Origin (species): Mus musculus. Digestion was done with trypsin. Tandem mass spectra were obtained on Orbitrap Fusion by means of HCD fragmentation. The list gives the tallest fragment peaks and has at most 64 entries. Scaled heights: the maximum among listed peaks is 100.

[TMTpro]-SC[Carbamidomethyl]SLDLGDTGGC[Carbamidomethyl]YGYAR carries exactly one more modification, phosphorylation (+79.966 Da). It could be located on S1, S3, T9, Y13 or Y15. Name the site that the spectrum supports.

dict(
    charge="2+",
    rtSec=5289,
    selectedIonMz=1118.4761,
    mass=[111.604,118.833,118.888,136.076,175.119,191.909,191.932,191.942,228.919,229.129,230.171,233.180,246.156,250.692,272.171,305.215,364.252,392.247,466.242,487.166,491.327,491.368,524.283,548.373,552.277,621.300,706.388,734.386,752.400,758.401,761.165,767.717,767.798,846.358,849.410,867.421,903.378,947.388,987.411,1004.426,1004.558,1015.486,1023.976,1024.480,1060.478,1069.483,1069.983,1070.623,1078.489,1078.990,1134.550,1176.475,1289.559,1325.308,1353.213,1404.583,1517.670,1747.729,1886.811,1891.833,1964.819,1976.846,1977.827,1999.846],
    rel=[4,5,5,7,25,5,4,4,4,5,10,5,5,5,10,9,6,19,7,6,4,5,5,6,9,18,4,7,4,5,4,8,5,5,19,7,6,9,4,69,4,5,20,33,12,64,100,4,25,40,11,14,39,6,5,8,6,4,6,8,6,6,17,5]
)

Ion evidence (b1 at 392.247 and b2 at 552.277) fits S3, not S1. The ions y9 at 1004.426, y11 at 1176.475 and y12 at 1289.559 fit S3 and not T9. S3 accounts for y9 at 1004.426, y11 at 1176.475 and y12 at 1289.559, which Y13 cannot do. [TMTpro]-SC[Carbamidomethyl]S[Phospho]LDLGDTGGC[Carbamidomethyl]YGYAR, modified at S3.

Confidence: 99%
Peaks accounted for:
immonium Y	136.076
y1	175.119
y2-NH3	229.129
y2	246.156
intact tag	305.215
a1	364.252
b1	392.247
y4	466.242
a2	524.283
b2	552.277
b3-H3PO4	621.300
b4-H3PO4	734.386
y7	846.358
b5-H3PO4	849.410
y8	903.378
b5	947.388
y9	1004.426
b6	1060.478
precursor-H3PO4(2+)	1069.483
precursor-H3PO4(2+) M+1	1069.983
b8-H3PO4	1134.550
y11	1176.475
y12	1289.559
y13	1404.583
y14	1517.670